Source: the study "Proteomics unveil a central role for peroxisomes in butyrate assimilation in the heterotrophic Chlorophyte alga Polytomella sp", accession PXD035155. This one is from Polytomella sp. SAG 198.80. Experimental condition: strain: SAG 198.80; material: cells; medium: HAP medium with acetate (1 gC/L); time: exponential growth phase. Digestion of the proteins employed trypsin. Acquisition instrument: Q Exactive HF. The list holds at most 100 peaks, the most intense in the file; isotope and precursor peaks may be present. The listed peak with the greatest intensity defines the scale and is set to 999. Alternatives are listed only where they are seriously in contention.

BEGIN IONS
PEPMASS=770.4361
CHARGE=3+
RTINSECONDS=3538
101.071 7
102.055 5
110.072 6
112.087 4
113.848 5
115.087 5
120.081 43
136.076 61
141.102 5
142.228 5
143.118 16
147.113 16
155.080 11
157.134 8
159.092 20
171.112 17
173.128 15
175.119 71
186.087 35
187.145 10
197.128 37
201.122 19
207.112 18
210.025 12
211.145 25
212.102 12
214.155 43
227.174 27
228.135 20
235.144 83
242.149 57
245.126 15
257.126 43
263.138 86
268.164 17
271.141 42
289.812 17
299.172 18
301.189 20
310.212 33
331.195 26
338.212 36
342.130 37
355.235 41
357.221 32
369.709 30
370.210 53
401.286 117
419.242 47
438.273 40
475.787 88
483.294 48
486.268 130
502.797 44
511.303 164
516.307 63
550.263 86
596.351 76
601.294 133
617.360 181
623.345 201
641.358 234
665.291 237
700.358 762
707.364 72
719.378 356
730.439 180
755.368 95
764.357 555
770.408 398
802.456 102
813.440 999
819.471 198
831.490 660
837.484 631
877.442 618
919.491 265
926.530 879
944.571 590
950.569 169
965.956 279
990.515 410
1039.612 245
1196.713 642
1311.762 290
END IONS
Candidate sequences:
* QILQSAPVLAGQLLLVDEVM(+15.99)R (99%)
Modified residues: oxidation on M20 | Calculated mass: 2308.2825 Da | Precursor mass error: +1.7 ppm | Bond coverage: 12 of 20 | Source protein: T-complex protein 1 subunit zeta (PPAR00522_LOCUS15288, A0A7S0VF85) | Position in protein: 505-525 | Order taken from the database: Q1-I2, S5-A6, P7-V8, A10-L13, E18-M20
Fragment annotation: y7-CH4SO at 813.440; y8-CH4SO at 926.530; y6-CH4SO at 700.358; b8 at 837.484; y7 at 877.442; y6 at 764.357; y8 at 990.515; y9-CH4SO at 1039.612; y5 at 665.291; b6 at 641.358; b6-H2O at 623.345; b8-H2O at 819.471; b9 at 950.569; y5-CH4SO at 601.294; y4-CH4SO at 486.268; y4 at 550.263; y1 at 175.119; b2 at 242.149; internal LAGQ at 370.210; b4 at 483.294; a2 at 214.155; internal AGQ at 257.126; b3 at 355.235; internal PVLAG at 438.273; b3-NH3 at 338.212; internal PVL at 310.212; y3-CH4SO at 357.221; internal GQL at 299.172; internal APV at 268.164; a1 at 101.071; Imm-E at 102.055; Imm-R-NH3 at 112.087